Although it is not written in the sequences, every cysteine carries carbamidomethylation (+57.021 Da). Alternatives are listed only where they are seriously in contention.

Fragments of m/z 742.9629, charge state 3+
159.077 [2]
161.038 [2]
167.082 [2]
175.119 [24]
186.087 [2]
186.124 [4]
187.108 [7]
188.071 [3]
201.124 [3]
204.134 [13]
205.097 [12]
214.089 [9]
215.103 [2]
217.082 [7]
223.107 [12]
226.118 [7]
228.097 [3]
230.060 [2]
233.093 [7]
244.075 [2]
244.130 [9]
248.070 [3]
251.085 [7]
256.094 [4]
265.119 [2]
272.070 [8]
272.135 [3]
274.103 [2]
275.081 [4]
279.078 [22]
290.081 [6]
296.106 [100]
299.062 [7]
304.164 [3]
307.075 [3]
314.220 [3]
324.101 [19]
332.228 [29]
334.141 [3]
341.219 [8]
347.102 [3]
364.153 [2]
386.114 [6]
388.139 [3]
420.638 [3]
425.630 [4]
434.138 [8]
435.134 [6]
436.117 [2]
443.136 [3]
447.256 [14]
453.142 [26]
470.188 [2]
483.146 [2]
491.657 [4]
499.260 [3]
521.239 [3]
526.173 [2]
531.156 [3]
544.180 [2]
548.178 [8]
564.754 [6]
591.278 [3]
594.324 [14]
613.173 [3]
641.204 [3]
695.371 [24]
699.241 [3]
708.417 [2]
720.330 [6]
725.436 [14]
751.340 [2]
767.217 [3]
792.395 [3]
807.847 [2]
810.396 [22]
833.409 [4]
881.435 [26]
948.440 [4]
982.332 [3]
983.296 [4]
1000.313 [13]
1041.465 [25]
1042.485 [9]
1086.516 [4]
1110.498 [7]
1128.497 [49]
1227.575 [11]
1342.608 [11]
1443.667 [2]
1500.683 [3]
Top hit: CYECNGTDVSCADTFDKGK
P(correct): 99%
Monoisotopic mass: 2225.8664 Da
Precursor mass error: +0.2 ppm
Explained intensity: 65%
Cleavages seen: 14 of 18
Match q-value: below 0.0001
Precursor neutral mass: 2225.867 Da
Residues the ladder does not order: C1-Y2, N5-T7, G18-K19
Peak identities: 159.077 = GT internal, 186.124 = y2-H2O+, 187.108 = y2-NH3+, 204.134 = y2+, 215.103 = DV internal, 217.082 = TD internal, 230.060 = SC-H2O internal, 244.130 = DK internal, 248.070 = SC internal, 256.094 = GTD-H2O internal, 272.070 = EC-H2O internal, 274.103 = GTD internal, 275.081 = CN internal, 290.081 = EC internal, 296.106 = a2+, 314.220 = y3-H2O+, 324.101 = b2+, 332.228 = y3+, 347.102 = CAD internal, 435.134 = b3-H2O+, 447.256 = y4+, 453.142 = b3+, 521.239 = y9++, 564.754 = y10++, 594.324 = y5+, 613.173 = b4+, 695.371 = y6+, 767.217 = b6-NH3+, 792.395 = y7-H2O+, 807.847 = y15++, 810.396 = y7+, 881.435 = y8+, 983.296 = b8-NH3+, 1000.313 = b8+, 1041.465 = y9+, 1110.498 = y10-H2O+, 1128.497 = y10+, 1227.575 = y11+, 1342.608 = y12+

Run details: Source organism: Dreissena polymorpha. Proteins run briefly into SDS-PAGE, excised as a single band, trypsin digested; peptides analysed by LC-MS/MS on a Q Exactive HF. The peptides result from digestion with trypsin.